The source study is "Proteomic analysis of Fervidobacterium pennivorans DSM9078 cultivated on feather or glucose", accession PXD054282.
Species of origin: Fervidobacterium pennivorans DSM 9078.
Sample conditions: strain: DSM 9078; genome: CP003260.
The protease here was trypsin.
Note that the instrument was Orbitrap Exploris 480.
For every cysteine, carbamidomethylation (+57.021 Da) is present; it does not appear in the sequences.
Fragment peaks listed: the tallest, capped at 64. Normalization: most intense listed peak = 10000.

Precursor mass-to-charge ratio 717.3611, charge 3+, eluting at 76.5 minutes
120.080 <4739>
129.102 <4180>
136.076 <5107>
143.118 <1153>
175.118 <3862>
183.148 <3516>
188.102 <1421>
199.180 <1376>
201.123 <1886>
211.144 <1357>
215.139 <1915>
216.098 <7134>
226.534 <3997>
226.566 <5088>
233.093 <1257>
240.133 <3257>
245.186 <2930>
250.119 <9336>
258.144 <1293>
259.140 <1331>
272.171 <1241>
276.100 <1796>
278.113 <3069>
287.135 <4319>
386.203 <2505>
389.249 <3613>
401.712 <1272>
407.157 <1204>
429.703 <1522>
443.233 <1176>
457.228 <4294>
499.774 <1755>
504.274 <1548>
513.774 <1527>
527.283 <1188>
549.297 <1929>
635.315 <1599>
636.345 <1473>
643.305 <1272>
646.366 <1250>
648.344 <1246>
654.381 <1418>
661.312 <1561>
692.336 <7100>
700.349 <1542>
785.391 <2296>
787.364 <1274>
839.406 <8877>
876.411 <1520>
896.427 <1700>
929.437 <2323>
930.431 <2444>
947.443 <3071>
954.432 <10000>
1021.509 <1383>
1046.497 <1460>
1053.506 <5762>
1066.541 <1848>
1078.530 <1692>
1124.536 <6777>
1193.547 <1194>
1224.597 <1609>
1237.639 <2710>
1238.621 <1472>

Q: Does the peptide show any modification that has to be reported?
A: Modifications to report: none.

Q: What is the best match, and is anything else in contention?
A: NYEKIHQLAVDFGMDTLR
Conf.: 0.99

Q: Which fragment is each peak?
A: F immonium (120.08) | Y immonium (136.08) | y1 (175.12) | int(TL) (215.14) | int(EK-18) (240.13) | a2 (250.12) | int(EK) (258.14) | b2 (278.11) | y3 (389.25) | b3 (407.16) | b7^2 (457.23) | y4 (504.27) | b8^2 (513.77) | b9^2 (549.30) | y5 (635.32) | y6 (692.34) | b6 (785.39) | y7 (839.41) | b7-17 (896.43) | y8 (954.43) | y9 (1053.51) | y10 (1124.54)

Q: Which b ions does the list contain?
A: b2, b3, b6, b7, b8 and b9.

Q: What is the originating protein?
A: Beta-glucosidase/6-phospho-beta-glucosidase/beta-galactosidase (Ferpe_1843, H9UEF1), residues 63 to 80.

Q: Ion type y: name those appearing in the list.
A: y1, y3, y4, y5, y6, y7, y8, y9 and y10.

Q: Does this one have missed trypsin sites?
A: Yes; the enzyme missed 1, after K4.